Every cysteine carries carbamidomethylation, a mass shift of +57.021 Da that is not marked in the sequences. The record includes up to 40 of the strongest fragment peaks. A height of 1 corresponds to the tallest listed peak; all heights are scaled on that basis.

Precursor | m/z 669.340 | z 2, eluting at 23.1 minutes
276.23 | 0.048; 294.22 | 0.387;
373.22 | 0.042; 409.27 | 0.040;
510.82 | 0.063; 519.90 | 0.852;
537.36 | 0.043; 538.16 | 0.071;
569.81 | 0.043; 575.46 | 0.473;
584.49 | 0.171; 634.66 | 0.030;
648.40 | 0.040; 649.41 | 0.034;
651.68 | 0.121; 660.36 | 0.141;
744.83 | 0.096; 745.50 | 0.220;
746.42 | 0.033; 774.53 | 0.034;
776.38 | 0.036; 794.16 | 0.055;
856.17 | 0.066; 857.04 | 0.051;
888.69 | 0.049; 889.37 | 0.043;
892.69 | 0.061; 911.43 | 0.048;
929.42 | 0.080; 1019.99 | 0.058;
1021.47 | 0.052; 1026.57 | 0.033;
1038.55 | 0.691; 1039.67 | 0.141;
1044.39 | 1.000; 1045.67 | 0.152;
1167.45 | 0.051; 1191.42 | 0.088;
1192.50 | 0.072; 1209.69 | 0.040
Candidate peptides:
1. GIEPFQKEDFK (0.99)
Modified residues: none; Elemental formula: C62H92N14O19; Bonds covered: 6 of 10; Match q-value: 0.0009; Source protein: Pyruvate, phosphate dikinase (ppdK, A0A136WJ78); Residues: 593-603
Marked peaks: 276.23 y2-H2O | 294.22 y2 | 409.27 y3 | 519.90 y8 2+ | 538.16 y4 | 575.46 y9-H2O 2+ | 584.49 y9 2+ | 648.40 y5-H2O | 660.36 prec-H2O 2+ | 776.38 y6-H2O | 911.43 b8-H2O | 929.42 b8 | 1021.47 y8-NH3 | 1038.55 y8 | 1039.67 y8 isotope | 1044.39 b9 | 1167.45 y9 | 1191.42 b10 | 1192.50 b10 isotope

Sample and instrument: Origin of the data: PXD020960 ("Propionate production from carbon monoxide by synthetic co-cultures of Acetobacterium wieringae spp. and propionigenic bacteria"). Species listed for the study: Acetobacterium wieringae and Anaerotignum neopropionicum DSM 3847. Sample conditions: strain: Acetobacterium wieringae strain JM + Anaerotignum neopropionicum DSM 3847; material: cell pellet; treatment: carbon monoxide with 20 mM acetate; medium: basal medium with 1 mM formate, 0.1 g/L yeast extract, 20 mM acetate, CO/N2/CO2 (50:30:20) headspace; time: day 4; extract: SDS lysate, in-gel trypsin digest; fraction: gel slice 1. Cleavage enzyme: trypsin. The fragmentation method was CID, and the measurements were made on LTQ Orbitrap. Low-resolution MS/MS; allow 0.5 m/z on fragment masses.